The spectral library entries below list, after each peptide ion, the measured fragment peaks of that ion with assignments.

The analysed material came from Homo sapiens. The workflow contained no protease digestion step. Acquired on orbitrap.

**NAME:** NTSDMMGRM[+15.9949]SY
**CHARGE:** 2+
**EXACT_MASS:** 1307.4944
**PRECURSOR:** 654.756
           mz  Relative [%]    assignment
=========================================
      101.070            30
      104.054            15         imm M
      105.066             8
      110.072            26
      120.081            19
      129.066            16
      129.102           100
      136.076            76         imm Y
      143.082            34
      145.061             8
      165.055            25
      171.077            48
      173.129            16
      181.062             7
      182.082            56            y1
      188.104            66            a2
      198.087            18        b2-H2O
      199.072            16        b2-NH3
      216.099            91            b2
      241.093             8
      247.109            11
      251.102             7        y2-H2O
      259.107             7
      269.114            11            y2
      286.104             8        b3-NH3
      288.124            13
      292.129            17
      292.165             7
      293.113            21
      361.162            12
      375.155            16
      380.146             8
      400.147             7        b4-H2O
      401.131             7        b4-NH3
      418.159            11            b4
      475.240            11
      492.280            12
      565.274            24      y5-CH4SO
      594.288            14
      613.277            28
      620.319             8
      629.274            49            y5
      696.313            40      y6-CH4SO
      717.368            71
      741.357            19
      760.312            58            y6
      798.376            11
      818.416            38
      827.358            42      y7-CH4SO
      855.400             7
      891.352            42            y7
      912.431            18
      942.379            39      y8-CH4SO
      980.422            19
      981.473            43
      982.444             7
      999.446            24
     1006.372            46            y8
     1029.412            97      y9-CH4SO
     1044.422            29
     1075.396             8        y9-H2O
     1093.413            50            y9
     1094.400            26
     1109.551            13
Confidence in the match: highly likely
Competing matches: NTSDMM[+15.9949]GRMSY (less likely)

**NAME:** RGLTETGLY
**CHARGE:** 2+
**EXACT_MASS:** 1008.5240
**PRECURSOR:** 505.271
           mz  Relative [%]    assignment
=========================================
       70.065             5
       72.082             7
       74.061             3         imm T
       84.045             2     imm E-H2O
       84.082             7
       86.097           100       imm L/I
      101.072             1
      102.055             3         imm E
      110.072             4
      116.071             3
      119.049             1
      120.081             8
      123.044             3
      129.103            10
      136.076            50         imm Y
      143.118            13    int(GL-CO)
      147.044             2
      165.055            43
      171.113             5       int(GL)
      173.128             1
      182.082            86            y1
      203.103             1
      213.087             1
      227.103            14
      233.166            12
      261.160            12
      277.118             3
      295.167             6            y2
      320.675             4      b6-H2O++
      369.263             1
      390.201             3
      401.419             1
      418.994             2
      428.260             4            b4
      529.307             1            a5
      557.305             8            b5
      630.359             2            a6
      640.340             2        b6-H2O
      658.353             2            b6
      671.346             4
      677.425             1
      687.385             9
      697.355             4
      715.374            91            b7
      783.439             2
      800.462            63            a8
      828.458            45            b8
Confidence in the match: almost certain

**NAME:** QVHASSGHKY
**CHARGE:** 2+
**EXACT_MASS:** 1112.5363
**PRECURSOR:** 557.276
           mz  Relative [%]    assignment
=========================================
       84.082            34     imm K-NH3
       91.055            31
      101.071             4            a1
      110.072            92         imm H
      129.066             7
      129.103           100
      136.076             7         imm Y
      147.113             6
      182.129            40
      183.113            25
      200.140            46            a2
      204.049            11
      209.103            20       int(HA)
      210.124            42        b2-H2O
      218.558             9
      228.134             7            b2
      237.135             6       int(VH)
      246.994             4
      266.162            14       int(HK)
      293.151             6        y2-NH3
      310.177            54            y2
      320.172            13
      321.064             7
      336.164             4
      341.157             4
      347.185            18        b3-H2O
      348.168            43        b3-NH3
      365.194            21            b3
      369.151            10     int(SSGH)
      407.126            32
      410.216             6     int(SGHK)
      412.195             8
      419.205            16        b4-NH3
      425.138            10
      440.188            25
      457.732            10      b9-H2O++
      458.226            22      b9-NH3++
      467.232             8
      480.995            10
      497.247            25
      504.255             5            y4
      506.235             4        b5-NH3
      548.273            16 precursor-H2O++
      548.765            20 precursor-NH3++
      549.258            22
      568.284            39
      577.247            22
      591.284             7            y5
      632.283             7
      649.306             9        b7-H2O
      650.291            13        b7-NH3
      660.306             4        y6-H2O
      673.232             4
      678.320            27            y6
      705.344            59
      731.341             7        y7-H2O
      749.358            50            y7
      758.367             9
      759.355            16
      786.353            13
      868.401             4        y8-H2O
      886.417            79            y8
      896.448             6
     1077.522             6
Confidence in the match: almost certain

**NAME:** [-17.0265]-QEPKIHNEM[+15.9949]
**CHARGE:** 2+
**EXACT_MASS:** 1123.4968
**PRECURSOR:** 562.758
           mz  Relative [%]    assignment
=========================================
       84.043            36            a1
       84.081            59     imm K-NH3
       86.097            24       imm L/I
       87.056            13         imm N
      101.071            20         imm Q
      102.055            20         imm E
      110.072            39         imm H
      115.087             6
      120.081             6
      129.066            17
      129.102            73
      131.017             7
      136.076            53
      146.093             6
      165.054            10
      171.112             7
      182.082            23
      195.077            20
      201.125             6
      211.119            12
      212.103             6
      213.087            39            a2
      216.098            14
      218.414            10
      226.155            69
      239.113            17
      240.098            21
      241.081            15            b2
      244.092            19
      251.151             6
      252.110             7
      259.075            14
      277.085            31        y2-H2O
      295.096            13            y2
      331.099           100
      409.137            28            y3
      410.720             6
      452.226            21
      466.233             6            b4
      471.735             6
      480.236             6          b8++
      480.730             9
      546.195            27            y4
      551.315            12            a5
      565.309             6
      579.321            30            b5
      652.341            25
      659.280            14            y5
      688.380            22            a6
      716.377            35            b6
      717.367            14
      766.381            17
      787.381             8            y6
      810.381            13
      813.376             7        b7-NH3
      830.408            48            b7
      867.427            48
      884.426            34            y7
      959.466            10            b8
     1043.480             9
     1060.508            17
     1087.501            15
     1105.539            14
     1124.519            49
Confidence in the match: almost certain